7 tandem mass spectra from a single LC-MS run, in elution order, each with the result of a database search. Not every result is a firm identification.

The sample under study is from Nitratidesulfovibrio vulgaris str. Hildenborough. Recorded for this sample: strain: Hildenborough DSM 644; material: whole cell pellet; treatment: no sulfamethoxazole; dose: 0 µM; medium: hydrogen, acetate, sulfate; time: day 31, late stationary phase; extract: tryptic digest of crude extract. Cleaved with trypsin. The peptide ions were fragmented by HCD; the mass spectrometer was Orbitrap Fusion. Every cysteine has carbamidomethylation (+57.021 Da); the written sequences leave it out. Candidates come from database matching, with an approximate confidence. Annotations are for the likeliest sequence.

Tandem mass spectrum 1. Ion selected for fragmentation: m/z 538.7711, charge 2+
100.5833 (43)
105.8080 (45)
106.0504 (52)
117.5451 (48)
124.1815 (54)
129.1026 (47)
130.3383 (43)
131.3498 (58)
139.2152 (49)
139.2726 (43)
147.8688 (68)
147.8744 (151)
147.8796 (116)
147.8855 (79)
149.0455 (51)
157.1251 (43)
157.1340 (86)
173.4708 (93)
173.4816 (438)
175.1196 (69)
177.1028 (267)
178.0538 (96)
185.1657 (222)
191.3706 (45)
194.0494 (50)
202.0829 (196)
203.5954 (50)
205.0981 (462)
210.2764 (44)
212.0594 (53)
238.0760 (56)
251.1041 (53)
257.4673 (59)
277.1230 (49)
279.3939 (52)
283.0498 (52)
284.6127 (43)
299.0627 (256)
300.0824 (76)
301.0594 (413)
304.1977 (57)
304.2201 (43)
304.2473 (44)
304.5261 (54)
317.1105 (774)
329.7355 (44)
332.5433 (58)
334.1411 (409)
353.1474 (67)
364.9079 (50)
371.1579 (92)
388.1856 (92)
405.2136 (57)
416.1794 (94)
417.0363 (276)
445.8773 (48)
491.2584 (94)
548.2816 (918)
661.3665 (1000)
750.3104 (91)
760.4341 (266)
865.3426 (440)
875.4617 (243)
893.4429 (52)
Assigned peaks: 175.1196 = y1 +R, 491.2584 = y4 +TTN, 548.2816 = y5 +G, 661.3665 = y6 +L, 760.4341 = y7 +V, 875.4617 = y8 +D, 202.0829 = b2 +SN, 317.1105 = b3 +D, 416.1794 = b4 +V, 300.0824 = b3-NH3, 388.1856 = a4
Possible peptides:
1. SNDVLGTTNR	almost certain
Formula: C42H73N15O18
Mass error: +1.7 ppm
Protein match: Glutamate synthase domain-containing protein (DVU_0671, Q72EA7)
Position in protein: 7-16
Precursor neutral mass: 1075.528 Da

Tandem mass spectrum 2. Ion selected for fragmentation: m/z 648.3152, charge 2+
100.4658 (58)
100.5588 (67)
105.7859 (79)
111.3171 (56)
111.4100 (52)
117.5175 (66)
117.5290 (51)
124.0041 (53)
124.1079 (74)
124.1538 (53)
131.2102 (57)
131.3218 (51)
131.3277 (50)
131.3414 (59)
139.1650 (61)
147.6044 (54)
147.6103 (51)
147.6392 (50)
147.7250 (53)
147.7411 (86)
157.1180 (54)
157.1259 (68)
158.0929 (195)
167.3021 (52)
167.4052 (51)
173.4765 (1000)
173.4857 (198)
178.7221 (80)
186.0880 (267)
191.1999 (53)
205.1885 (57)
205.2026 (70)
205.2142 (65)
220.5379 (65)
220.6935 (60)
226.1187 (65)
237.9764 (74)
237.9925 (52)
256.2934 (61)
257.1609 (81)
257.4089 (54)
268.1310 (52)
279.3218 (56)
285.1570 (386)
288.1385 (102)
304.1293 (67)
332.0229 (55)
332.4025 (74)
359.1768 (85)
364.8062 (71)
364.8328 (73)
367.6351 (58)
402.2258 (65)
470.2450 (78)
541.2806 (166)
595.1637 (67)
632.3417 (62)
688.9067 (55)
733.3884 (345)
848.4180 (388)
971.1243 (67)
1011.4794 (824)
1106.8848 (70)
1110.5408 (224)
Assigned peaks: 632.3417 = y6, 733.3884 = y7 +T, 848.4180 = y8 +D, 1011.4794 = y9 +Y, 1110.5408 = y10 +V, 186.0880 = b2 +NA, 285.1570 = b3 +V, 268.1310 = b3-NH3, 158.0929 = a2, 257.1609 = a3
Possible peptides:
1. NAVYDTGEGTLR	highly likely
Formula: C54H86N16O21
Mass error: +0.4 ppm
Protein match: Adenylate cyclase (DVU_1600, Q72BN5)
Position in protein: 36-47
Precursor neutral mass: 1294.616 Da

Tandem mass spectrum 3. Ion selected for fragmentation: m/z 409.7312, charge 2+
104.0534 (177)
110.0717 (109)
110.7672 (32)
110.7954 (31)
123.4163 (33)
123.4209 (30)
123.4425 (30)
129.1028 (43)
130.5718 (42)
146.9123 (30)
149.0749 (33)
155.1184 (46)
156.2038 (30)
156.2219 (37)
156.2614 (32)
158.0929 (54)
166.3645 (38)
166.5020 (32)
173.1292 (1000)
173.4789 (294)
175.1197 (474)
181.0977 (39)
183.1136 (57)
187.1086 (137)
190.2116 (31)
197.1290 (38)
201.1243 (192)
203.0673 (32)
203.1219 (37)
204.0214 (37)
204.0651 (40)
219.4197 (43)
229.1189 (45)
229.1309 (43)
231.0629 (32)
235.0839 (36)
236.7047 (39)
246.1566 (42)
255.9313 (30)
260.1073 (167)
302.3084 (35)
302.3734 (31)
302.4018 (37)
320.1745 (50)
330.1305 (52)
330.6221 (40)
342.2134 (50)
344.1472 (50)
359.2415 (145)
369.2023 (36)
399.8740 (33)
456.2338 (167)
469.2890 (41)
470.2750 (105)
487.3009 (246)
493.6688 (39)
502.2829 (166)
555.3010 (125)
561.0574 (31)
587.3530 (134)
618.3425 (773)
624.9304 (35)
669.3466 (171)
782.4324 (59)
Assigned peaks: 175.1197 = y1 +R, 246.1566 = y2 +A, 359.2415 = y3 +L, 487.3009 = y4 +Q, 618.3425 = y5 +M, 201.1243 = b2 +SL, 158.0929 = y1-NH3, 229.1309 = y2-NH3, 342.2134 = y3-NH3, 469.2890 = y4-H2O, 470.2750 = y4-NH3, 183.1136 = b2-H2O, 555.3010 = b5-H2O, 173.1292 = a2, 260.1073 = int MQ, 104.0534 = imm. M
Possible peptides:
1. SLMQLAR	almost certain
Formula: C34H63N11O10S
Mass error: -0.2 ppm
Protein match: CBS domain protein (DVU_1850, Q72AZ0)
Position in protein: 26-32
Precursor neutral mass: 817.448 Da
Looks chimeric with: LDDVINVSGHR, 3+, precursor 408.88. Ions: 229.1189 = b2, 344.1472 = b3, 369.2023 = y3, 456.2338 = y4, 669.3466 = y6, 782.4324 = y7

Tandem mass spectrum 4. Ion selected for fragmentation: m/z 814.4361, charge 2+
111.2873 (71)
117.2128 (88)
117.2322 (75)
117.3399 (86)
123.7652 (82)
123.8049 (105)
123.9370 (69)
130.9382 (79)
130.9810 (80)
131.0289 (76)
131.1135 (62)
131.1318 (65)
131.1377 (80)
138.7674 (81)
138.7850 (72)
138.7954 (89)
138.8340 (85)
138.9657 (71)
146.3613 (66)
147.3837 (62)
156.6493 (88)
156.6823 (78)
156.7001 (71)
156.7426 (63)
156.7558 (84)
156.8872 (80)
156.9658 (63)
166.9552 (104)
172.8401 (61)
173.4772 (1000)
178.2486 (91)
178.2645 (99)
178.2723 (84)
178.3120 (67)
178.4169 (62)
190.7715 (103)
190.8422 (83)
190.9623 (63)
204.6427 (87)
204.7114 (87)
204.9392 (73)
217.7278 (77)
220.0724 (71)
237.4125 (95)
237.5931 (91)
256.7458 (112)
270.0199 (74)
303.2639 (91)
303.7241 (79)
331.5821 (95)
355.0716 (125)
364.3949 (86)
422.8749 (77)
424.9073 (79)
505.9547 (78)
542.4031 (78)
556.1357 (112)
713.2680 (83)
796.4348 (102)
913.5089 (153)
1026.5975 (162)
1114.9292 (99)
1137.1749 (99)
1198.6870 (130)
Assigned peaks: 913.5089 = y8, 1026.5975 = y9 +L, 1198.6870 = y11 +TA, 796.4348 = b9-H2O
Possible peptides:
1. EGAATTALVLEAQPTR	about even
Precursor neutral mass: 1626.858 Da

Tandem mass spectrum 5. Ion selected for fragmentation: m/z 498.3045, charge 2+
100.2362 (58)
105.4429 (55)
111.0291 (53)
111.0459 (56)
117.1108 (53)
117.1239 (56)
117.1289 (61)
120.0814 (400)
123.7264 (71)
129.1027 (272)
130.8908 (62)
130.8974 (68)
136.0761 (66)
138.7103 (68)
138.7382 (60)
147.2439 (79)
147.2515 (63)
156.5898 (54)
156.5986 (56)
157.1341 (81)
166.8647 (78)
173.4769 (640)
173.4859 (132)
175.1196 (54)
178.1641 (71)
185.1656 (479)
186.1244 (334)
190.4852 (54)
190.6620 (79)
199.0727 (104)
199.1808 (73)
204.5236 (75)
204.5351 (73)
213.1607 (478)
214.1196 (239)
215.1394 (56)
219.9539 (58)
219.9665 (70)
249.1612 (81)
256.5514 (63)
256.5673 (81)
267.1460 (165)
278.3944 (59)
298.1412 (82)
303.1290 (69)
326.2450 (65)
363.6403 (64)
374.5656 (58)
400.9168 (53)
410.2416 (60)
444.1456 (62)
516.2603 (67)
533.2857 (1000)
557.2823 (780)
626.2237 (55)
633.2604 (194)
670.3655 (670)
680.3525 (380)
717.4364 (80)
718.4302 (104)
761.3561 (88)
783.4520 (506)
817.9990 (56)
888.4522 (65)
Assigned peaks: 175.1196 = y1 +R, 557.2823 = y6, 670.3655 = y7 +L, 783.4520 = y8 +I, 213.1607 = b2 +VI, 326.2450 = b3 +I, 185.1656 = a2
Possible peptides:
1. VIILGGGPNR	highly likely
Formula: C44H78N14O12
Mass error: +2.1 ppm
Protein match: Carbamoyl phosphate synthase large chain (carB, Q72FQ1)
Position in protein: 566-575
Precursor neutral mass: 994.594 Da

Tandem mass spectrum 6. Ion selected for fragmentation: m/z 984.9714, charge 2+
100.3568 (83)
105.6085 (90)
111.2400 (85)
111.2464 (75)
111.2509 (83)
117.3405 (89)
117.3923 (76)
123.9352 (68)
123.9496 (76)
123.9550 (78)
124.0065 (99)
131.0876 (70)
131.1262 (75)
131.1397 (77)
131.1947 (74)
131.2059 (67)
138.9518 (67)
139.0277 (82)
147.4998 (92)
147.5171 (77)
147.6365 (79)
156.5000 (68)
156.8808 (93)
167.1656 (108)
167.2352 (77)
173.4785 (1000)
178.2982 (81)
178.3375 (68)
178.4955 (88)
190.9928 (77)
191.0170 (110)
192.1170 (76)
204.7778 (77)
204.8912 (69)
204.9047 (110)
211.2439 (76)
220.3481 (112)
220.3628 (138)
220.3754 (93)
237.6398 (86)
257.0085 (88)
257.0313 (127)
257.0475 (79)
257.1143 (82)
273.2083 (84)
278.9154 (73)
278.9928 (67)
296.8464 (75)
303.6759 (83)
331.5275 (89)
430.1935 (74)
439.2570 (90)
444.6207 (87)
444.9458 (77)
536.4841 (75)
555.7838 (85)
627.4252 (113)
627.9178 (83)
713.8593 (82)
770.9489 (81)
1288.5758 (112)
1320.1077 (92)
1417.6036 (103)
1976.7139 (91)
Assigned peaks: 1288.5758 = y10, 1417.6036 = y11 +E, 439.2570 = b4
Possible peptides:
1. VPIELESCAFNEEYLR	about even
Precursor neutral mass: 1967.928 Da

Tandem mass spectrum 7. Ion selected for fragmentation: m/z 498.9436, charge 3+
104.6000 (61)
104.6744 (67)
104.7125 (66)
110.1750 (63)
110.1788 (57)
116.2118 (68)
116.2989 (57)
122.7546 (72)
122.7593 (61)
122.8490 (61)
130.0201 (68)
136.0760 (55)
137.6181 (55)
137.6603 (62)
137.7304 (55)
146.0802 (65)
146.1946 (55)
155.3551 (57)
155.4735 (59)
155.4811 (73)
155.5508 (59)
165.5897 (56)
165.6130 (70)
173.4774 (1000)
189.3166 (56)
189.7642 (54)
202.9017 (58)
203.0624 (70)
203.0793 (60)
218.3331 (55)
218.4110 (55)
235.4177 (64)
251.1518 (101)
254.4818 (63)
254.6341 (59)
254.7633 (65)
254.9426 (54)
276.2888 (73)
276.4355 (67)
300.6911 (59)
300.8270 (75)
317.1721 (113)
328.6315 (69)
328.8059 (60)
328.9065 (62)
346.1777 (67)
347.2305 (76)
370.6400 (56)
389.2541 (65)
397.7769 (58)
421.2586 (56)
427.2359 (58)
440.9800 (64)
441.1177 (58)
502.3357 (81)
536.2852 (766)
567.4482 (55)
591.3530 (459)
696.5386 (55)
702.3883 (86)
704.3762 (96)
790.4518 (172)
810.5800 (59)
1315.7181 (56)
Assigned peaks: 347.2305 = y3 +TVK, 591.3530 = y5 +PF, 790.4518 = y7 +AQ, 251.1518 = b2 +HL, 421.2586 = b4 +GI, 536.2852 = b5 +D, 317.1721 = b6^2 +P, 704.3762 = b7 +A, 702.3883 = y6-NH3, 346.1777 = int PFT
Possible peptides:
1. HLGIDPAAQPFTVK selected as M+1	highly likely
Formula: C69H108N18O19
Precursor neutral mass: 1493.809 Da (M+1 peak)